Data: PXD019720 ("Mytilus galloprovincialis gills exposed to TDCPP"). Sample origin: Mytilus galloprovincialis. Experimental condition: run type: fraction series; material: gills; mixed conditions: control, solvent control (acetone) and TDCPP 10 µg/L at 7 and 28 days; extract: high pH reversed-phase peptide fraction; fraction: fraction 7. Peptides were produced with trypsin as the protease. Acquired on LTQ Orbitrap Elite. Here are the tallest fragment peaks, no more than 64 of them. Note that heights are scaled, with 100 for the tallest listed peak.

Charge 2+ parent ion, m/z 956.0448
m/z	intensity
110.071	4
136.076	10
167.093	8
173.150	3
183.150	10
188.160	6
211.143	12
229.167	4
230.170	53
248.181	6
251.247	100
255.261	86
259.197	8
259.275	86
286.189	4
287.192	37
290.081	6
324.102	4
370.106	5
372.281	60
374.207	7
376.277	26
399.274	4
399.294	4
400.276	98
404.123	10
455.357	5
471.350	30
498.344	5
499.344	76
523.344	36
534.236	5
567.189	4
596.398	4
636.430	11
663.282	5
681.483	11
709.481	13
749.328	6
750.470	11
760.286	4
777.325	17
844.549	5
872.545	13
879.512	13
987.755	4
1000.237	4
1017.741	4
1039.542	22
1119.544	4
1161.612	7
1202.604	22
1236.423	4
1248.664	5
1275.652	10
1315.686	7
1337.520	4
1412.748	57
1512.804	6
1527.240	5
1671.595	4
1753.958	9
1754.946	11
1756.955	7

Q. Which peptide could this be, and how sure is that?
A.
1. (+229.16)-GIVPLYC(+57.02)ENIFK(+229.16) - 0.99

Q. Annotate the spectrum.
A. 136.08 [Imm-Y], 183.15 [int(PL-CO)], 211.14 [int(PL)], 230.17 [whole tag], 259.20 [a1], 287.19 [b1], 290.08 [int(C(+57.02)E)], 324.10 [int(YC(+57.02))], 372.28 [a2], 374.21 [int(PLY)], 376.28 [y1], 400.28 [b2], 404.12 [int(C(+57.02)EN)], 471.35 [a3], 499.34 [b3], 523.34 [y2], 534.24 [int(PLYC(+57.02))], 567.19 [int(YC(+57.02)EN)], 596.40 [b4], 636.43 [y3], 663.28 [int(PLYC(+57.02)E)], 681.48 [a5], 709.48 [b5], 750.47 [y4], 777.33 [int(PLYC(+57.02)EN)], 844.55 [a6], 872.55 [b6], 879.51 [y5], 1039.54 [y6], 1161.61 [b8], 1202.60 [y7], 1275.65 [b9], 1315.69 [y8], 1412.75 [y9]